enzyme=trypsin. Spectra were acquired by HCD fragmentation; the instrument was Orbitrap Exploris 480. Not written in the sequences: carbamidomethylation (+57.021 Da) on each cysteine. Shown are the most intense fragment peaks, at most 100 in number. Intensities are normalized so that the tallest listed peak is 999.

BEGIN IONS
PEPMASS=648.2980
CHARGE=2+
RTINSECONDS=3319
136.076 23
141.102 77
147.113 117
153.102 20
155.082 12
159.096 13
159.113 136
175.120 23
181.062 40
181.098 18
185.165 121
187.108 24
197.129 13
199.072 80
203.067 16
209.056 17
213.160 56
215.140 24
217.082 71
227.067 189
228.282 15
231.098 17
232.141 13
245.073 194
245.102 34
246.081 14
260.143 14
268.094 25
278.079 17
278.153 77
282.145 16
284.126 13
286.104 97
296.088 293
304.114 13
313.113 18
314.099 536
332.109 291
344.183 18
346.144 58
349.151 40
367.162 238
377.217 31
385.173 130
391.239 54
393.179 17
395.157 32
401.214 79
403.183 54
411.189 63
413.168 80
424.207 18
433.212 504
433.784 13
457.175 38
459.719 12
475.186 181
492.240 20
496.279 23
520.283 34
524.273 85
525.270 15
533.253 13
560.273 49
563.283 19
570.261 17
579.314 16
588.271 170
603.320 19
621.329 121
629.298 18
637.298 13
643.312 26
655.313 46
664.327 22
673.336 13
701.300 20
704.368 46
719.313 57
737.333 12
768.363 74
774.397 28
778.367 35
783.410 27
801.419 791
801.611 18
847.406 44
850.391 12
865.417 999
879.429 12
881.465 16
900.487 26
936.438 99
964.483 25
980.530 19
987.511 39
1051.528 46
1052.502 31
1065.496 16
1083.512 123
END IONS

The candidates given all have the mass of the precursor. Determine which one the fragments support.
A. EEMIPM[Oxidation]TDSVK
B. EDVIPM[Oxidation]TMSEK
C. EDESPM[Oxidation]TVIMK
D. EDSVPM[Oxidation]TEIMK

D. b and y ions matched to peaks: 1 for A, 3 for B, 5 for C and 11 for D.

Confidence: 99%
Labelled peaks:
147.11  y1
159.11  int. SV-CO
187.11  int. SV
197.13  int. VP
203.07  int. DS
217.08  a2
227.07  b2-H2O
231.10  int. TE
260.14  y2-H2O
278.15  y2
304.11  a3
314.10  b3-H2O
332.11  b3
344.18  int. TEI
346.14  int. PM[Oxidation]T
391.24  y3
401.21  y7-CH4SO²⁺
413.17  b4-H2O
424.21  y7-H2O²⁺
433.21  y7²⁺
475.19  int. PM[Oxidation]TE
520.28  y4
588.27  int. PM[Oxidation]TEI
603.32  y5-H2O
621.33  y5
704.37  y6-CH4SO
719.31  int. PM[Oxidation]TEIM
768.36  y6
801.42  y7-CH4SO
847.41  y7-H2O
865.42  y7
900.49  y8-CH4SO
964.48  y8
1051.53  y9
Probable co-eluting peptide: VIFGTNTADTTR (2+, m/z 648.33): y1 175.12, b2 213.16, y3 377.22, y4 492.24, y5 563.28, y6 664.33, y7 778.37, y9 936.44, y10 1083.51